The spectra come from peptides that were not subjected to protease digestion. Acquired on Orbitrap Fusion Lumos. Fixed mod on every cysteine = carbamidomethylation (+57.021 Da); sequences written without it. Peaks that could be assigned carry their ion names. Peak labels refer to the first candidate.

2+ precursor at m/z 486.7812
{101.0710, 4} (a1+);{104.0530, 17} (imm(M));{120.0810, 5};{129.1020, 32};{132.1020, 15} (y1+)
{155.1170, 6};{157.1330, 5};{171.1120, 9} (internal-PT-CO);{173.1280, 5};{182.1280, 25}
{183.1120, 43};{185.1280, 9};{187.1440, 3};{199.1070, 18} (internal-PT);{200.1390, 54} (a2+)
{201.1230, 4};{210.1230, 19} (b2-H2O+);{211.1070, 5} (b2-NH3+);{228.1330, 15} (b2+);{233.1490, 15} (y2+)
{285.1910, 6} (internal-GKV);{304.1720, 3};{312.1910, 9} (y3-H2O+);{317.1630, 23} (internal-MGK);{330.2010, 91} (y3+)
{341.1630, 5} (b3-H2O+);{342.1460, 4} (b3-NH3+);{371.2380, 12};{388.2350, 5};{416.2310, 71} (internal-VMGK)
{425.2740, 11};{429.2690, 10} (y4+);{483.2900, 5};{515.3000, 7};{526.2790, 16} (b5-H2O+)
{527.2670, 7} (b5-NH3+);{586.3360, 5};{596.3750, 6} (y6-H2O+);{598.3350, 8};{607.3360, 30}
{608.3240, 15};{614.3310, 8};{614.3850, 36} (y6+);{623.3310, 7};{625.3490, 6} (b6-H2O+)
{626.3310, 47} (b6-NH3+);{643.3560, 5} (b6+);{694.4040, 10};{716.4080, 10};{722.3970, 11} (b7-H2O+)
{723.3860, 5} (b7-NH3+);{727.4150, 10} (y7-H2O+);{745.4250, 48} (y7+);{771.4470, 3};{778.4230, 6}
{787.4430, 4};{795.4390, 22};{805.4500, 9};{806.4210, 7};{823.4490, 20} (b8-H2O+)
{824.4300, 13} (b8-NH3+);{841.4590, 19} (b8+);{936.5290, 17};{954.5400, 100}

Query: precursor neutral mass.
(m/z − 1.00728) × 2 = 971.548 Da.

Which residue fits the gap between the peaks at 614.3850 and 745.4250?
The spacing comes out at 131.0400. That corresponds to methionine (M), residue mass 131.0405.

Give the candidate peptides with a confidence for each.
QVMGKVPTI
Estimated probability: 0.99

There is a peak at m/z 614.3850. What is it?
The peak at m/z 614.3850 is assigned to y6+, which represents the last 6 residues (GKVPTI), charge 1+.

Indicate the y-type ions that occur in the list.
y1, y2, y3, y4, y6 and y7.

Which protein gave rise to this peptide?
Adenylyl cyclase-associated protein 1 (CAP1, Q01518, Homo sapiens), residues 400 to 408.

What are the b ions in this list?
b2, b6 and b8.